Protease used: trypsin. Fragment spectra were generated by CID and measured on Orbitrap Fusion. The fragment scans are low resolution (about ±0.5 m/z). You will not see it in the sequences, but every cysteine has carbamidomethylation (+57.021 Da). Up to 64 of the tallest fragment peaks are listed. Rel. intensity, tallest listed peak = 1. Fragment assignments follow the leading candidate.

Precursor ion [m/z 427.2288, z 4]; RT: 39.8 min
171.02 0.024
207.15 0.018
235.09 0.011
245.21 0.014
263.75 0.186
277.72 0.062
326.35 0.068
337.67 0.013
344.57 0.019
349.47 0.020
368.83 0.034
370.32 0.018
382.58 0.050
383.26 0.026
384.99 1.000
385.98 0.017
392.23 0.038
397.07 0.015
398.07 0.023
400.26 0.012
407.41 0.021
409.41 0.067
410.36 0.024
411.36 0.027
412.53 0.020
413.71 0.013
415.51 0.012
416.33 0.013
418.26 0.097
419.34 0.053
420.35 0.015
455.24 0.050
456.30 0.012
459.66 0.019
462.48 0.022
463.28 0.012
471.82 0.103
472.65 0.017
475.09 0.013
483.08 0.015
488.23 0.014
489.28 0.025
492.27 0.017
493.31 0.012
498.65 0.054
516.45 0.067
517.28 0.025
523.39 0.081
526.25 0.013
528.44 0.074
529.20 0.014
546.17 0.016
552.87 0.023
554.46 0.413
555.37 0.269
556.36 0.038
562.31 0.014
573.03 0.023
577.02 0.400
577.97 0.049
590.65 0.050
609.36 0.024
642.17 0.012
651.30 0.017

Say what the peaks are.
- y10 3+, 384.99
- y7 2+, 407.41
- y11 3+, 418.26
- b4, 455.24
- b4 13C, 456.30
- y8 2+, 471.82
- y9 2+, 528.44
- b5, 554.46
- y10 2+, 577.02

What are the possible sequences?
M[+15.9949]HIGVPLETHIGETR
Reliability: 0.99

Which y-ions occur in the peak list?
y7, y8, y9, y10 and y11.

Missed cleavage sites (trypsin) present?
Zero.

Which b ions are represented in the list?
b4 and b5.